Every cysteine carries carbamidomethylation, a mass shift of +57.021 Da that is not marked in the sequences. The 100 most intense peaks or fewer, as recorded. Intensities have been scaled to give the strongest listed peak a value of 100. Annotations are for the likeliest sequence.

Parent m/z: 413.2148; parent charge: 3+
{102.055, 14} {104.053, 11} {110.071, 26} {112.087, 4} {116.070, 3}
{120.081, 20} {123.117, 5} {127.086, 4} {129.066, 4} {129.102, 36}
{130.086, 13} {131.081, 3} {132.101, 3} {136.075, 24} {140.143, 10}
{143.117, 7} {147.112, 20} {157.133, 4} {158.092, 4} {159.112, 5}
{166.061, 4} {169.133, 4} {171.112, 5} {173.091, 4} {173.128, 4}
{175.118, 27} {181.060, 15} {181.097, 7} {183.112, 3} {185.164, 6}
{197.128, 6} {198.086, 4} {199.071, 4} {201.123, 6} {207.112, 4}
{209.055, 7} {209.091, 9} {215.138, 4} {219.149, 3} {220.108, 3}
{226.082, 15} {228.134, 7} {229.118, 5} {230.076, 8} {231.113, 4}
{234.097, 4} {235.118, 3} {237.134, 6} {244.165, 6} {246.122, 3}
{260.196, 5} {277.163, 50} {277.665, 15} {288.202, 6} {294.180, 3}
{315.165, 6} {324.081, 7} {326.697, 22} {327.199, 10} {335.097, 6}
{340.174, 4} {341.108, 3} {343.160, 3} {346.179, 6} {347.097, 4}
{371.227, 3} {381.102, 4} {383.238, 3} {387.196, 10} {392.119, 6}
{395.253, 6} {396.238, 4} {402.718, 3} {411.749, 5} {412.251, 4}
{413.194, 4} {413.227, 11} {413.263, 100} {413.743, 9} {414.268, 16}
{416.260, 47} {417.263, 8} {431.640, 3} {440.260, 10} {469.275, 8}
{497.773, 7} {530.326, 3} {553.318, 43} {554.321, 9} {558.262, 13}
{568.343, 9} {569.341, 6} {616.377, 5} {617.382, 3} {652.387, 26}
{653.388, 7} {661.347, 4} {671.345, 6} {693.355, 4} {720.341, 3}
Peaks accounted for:
ion	m/z
y5^2	277.163
y4	416.260
y5	553.318
y1	175.118
imm H	110.071
y6	652.387
y6^2	326.697
y5^2 M+1	277.665
b2-H2O	226.082
a1	102.055
y9^2	440.260
int. GGIV	327.199
y5 M+1	554.321
y4 M+1	417.263
int. DGG	230.076
y10^2	497.773
y6 M+1	653.388
int. GGI	228.134
y2	288.202
y1-NH3	158.092
imm R-NH3	112.087
y7^2	383.238
b3-H2O	341.108
int. DGGI	343.160
Top candidate: ENDGGIVHGAIR
Probability: 99%
PTMs: none
Formula: C51H84N18O18
Monoisotopic mass: 1236.6211 Da
Share of listed intensity explained: 38%
Protein match: dCMP deaminase (LOC116299601, A0A6P8IAD1)
Position in protein: 70-81
Observed mass: 1236.623 Da
Residues whose order the peaks leave open: E1-N2, G9-A10

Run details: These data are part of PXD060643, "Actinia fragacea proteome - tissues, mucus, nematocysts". Source species: Actinia fragacea. Recorded for this sample: material: nematocysts; extract: SDT buffer protein extract, trypsin digest. The digesting enzyme was trypsin. Analysis was carried out on Q Exactive HF.